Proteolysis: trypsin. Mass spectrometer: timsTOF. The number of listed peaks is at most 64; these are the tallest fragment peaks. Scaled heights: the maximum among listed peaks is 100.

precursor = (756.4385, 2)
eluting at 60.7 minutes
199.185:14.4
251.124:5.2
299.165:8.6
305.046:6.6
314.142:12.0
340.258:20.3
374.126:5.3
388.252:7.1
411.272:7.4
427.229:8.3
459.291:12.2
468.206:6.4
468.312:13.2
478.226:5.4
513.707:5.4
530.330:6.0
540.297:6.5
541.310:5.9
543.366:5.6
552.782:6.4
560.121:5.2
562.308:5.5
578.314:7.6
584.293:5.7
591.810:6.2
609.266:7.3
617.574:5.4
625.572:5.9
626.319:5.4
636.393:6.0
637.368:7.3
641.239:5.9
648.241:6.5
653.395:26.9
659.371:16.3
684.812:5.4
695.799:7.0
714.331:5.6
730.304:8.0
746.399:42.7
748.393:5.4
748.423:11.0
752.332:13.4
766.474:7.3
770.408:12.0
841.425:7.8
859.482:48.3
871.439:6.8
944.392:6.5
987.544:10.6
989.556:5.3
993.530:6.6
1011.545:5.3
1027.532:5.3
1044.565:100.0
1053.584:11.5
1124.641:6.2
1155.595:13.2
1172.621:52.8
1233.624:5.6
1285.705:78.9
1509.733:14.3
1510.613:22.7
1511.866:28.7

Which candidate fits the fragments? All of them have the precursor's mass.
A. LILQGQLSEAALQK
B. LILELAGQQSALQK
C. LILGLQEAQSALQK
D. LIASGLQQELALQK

A, which is LILQGQLSEAALQK. Count the b and y ions that match: 16 for A, 7 for B, 7 for C and 5 for D.

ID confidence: secure, 99%
Fragment ions:
y10 1044.57
y12 1285.71
y11 1172.62
y8 859.48
y7 746.40
precursor 1511.87
b6 653.40
b3 340.26
y6 659.37
y11-NH3 1155.60
b4 468.31
y4 459.29
QGQ internal 314.14
b10 1053.58
y9 987.54
LQGQ internal 427.23
b7 766.47
y3 388.25
b11 1124.64
y5 530.33
y10-NH3 1027.53